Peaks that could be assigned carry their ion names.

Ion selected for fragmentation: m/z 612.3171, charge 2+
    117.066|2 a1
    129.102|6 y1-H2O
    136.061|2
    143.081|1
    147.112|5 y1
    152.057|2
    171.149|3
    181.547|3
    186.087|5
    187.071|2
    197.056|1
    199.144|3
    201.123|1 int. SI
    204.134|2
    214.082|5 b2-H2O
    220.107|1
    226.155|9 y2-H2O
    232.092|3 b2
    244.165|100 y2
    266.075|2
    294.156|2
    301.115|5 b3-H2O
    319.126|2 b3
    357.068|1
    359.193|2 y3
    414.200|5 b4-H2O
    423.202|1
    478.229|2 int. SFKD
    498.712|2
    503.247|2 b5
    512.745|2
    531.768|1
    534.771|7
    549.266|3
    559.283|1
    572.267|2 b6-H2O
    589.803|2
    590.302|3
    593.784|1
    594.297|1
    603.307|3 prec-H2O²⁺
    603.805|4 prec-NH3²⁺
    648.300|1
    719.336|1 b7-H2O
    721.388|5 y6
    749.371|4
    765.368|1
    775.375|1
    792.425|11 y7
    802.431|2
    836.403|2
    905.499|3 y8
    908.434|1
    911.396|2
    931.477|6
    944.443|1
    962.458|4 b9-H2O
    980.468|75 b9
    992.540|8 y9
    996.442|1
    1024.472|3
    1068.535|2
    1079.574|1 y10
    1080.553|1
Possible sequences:
  [Carbamidomethyl]-SSSIASFKDPK: fairly confident, 85%
Monoisotopic mass: 1222.6194 Da; Precursor mass error: +0.2 ppm; Intensity explained: 75%; Bonds covered: 8 of 10; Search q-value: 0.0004

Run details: Biological source: Mus musculus. Sample conditions: strain: immortalized bone-marrow-derived macrophages (iBMDM); material: cells; genotype: wild type; treatment: Pam3CSK4 priming then transfected Kdo2-lipid A (double stimulation); time: 6 h priming then 24 h transfection. The sample was digested using trypsin. Acquisition: HCD on LTQ Orbitrap Elite.